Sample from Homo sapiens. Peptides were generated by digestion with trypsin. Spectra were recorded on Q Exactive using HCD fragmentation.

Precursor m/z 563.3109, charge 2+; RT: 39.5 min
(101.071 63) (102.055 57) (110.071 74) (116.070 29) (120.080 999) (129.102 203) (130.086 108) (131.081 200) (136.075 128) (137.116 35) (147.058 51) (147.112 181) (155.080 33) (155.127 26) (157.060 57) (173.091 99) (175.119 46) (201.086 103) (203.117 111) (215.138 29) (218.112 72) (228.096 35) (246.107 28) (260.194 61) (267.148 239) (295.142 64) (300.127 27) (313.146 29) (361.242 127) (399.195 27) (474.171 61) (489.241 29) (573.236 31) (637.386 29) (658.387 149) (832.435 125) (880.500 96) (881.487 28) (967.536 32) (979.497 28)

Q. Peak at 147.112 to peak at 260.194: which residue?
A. A residue mass of 113.084, that of leucine or isoleucine (L/I), matches the observed gap of 113.082.

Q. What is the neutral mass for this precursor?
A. Mass (neutral) 1124.607 Da, computed as (m/z − 1.00728) × 2.

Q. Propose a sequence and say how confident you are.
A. (+57.02)-TSGSVYITLK - 0.85; other - 0.15

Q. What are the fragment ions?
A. y(1)-18 (129.10), y(1)-17 (130.09), a(1) (131.08), Imm-Y (136.08), y(1) (147.11), a(2) (218.11), b(2)-18 (228.10), b(2) (246.11), y(2) (260.19), y(3) (361.24), y(5) (637.39), y(8) (880.50), y(9) (967.54), b(9) (979.50)

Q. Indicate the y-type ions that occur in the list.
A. y1, y2, y3, y5, y8 and y9.

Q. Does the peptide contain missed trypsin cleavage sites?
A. None present.

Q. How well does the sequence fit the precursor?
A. The m/z should be 563.3111 in theory, so the error is -0.4 ppm.

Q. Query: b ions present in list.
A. b2 and b9.